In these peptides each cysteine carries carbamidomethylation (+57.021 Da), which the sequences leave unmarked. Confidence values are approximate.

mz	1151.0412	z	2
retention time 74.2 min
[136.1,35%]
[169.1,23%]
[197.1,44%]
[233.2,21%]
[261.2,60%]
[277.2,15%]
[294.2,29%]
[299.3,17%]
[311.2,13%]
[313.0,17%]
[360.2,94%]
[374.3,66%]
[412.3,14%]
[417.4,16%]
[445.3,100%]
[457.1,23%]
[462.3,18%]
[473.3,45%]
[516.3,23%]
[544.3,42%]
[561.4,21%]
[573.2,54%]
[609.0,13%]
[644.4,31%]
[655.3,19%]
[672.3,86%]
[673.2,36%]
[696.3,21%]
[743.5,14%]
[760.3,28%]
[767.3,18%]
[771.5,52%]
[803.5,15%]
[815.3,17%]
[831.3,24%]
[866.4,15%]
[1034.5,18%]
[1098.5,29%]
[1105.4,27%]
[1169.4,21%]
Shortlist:
1) VPYIAQVMN[Deamidated]DAPAVASTDYM[Oxidation]K	0.90
Mods: deamidation on N9 and oxidation on M20; Error: -1.1 ppm; Share of listed intensity explained: 52%; Backbone bonds with an ion: 12 of 20; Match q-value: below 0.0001; Neutral mass: 2300.068 Da; Order not shown by the fragments: V1-P2, M8-D10, P12-V14, S16-D18, M20-K21
Fragment ions: 360.2 -> b3; 672.3 -> b6; 771.5 -> b7; 473.3 -> b4; 197.1 -> b2; 544.3 -> b5; 136.1 -> imm(Y); 294.2 -> y2; 1098.5 -> y10; 760.3 -> y6; 831.3 -> y7; 457.1 -> y3; 169.1 -> a2; 516.3 -> a5; 1169.4 -> y11; 655.3 -> y5-H2O or b6-NH3; 815.3 -> y15 2+; 277.2 -> y2-NH3; 743.5 -> a7

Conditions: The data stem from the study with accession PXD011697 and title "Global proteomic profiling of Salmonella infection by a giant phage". Experimental condition: organism: Salmonella enterica serovar Typhimurium; material: cells; medium: M9CA medium with glucose. Digestion: trypsin. The spectra were recorded on Orbitrap Fusion Lumos. Expect fragment mass errors of up to 0.5 m/z.